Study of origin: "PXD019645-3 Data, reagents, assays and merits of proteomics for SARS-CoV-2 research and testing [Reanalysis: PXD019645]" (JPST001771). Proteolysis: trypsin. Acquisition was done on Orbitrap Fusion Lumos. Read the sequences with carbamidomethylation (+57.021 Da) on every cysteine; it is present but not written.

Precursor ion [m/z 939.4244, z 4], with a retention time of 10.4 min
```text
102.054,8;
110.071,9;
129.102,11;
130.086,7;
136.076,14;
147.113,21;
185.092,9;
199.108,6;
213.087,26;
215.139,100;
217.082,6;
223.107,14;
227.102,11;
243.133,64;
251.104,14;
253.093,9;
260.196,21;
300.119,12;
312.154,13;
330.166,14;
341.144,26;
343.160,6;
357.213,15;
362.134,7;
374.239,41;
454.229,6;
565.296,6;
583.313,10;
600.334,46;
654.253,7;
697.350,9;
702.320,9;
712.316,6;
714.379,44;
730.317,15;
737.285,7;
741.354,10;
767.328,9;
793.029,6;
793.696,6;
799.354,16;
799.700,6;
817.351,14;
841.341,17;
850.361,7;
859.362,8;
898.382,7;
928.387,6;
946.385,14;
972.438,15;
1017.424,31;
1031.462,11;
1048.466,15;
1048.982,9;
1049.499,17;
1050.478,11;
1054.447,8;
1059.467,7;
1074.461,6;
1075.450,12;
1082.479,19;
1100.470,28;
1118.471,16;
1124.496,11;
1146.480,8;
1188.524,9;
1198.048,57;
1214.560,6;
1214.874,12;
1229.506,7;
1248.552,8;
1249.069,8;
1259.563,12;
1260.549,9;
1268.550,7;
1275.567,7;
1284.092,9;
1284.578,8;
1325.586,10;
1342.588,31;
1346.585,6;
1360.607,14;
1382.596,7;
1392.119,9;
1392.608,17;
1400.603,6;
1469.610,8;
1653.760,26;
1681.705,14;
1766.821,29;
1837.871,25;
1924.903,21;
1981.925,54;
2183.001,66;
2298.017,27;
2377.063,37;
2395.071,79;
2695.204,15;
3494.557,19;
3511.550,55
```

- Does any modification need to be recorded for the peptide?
  No, none.

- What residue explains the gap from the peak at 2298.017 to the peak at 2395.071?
  The gap amounts to 97.054; the matching residue is proline (P) at residue mass 97.053.

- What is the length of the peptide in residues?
  Residues: 34.

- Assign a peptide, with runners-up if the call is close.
  IESYLNDHSEATPDSNGSALGDRFEGYDNPENLK [99%]

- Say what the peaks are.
  215.14 -> a2; 2395.07 -> y22; 2183.00 -> y20; 243.13 -> b2; 1198.05 -> y22 2+; 1981.93 -> y18; 600.33 -> y5; 714.38 -> y6; 374.24 -> y3; 2377.06 -> y22-H2O; 1342.59 -> b12-H2O; 1766.82 -> y15; 2298.02 -> y21; 341.14 -> internal NPE; 213.09 -> internal PD; 1653.76 -> y14; 1837.87 -> y16; 1924.90 -> y17; 260.20 -> y2; 147.11 -> y1; 3494.56 -> y32-H2O; 1049.50 -> y9; 972.44 -> b8; 357.21 -> y3-NH3; 223.11 -> internal SY-CO; 330.17 -> b3; 1360.61 -> b12; 251.10 -> internal SY; 136.08 -> immonium Y; 312.15 -> b3-H2O; 1259.56 -> b11; 300.12 -> internal PDS; 1031.46 -> y9-H2O; 129.10 -> y1-H2O; 1050.48 -> y29 3+; 227.10 -> internal PE; 583.31 -> y5-NH3; 741.35 -> y12 2+; 1325.59 -> y11; 110.07 -> immonium H; 1284.09 -> y24 2+; 1188.52 -> b10; 253.09 -> internal DH; 697.35 -> y6-NH3; 185.09 -> internal PD-CO; 1392.12 -> y26 2+; 102.05 -> immonium E; 1248.55 -> y23 2+; 130.09 -> y1-NH3; 1275.57 -> y24-NH3 2+; 1059.47 -> b9; 454.23 -> internal PENL; 217.08 -> internal ES; 343.16 -> internal LND; 199.11 -> internal TP

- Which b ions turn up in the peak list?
  b2, b3, b8, b9, b10, b11 and b12.

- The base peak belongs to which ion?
  The signal at m/z 215.139 is annotated a2: the first 2 residues (IE), charge 1+, minus CO.

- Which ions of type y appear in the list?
  y1, y2, y3, y5, y6, y9, y11, y12, y14, y15, y16, y17, y18, y20, y21, y22, y23, y24, y26 and y29.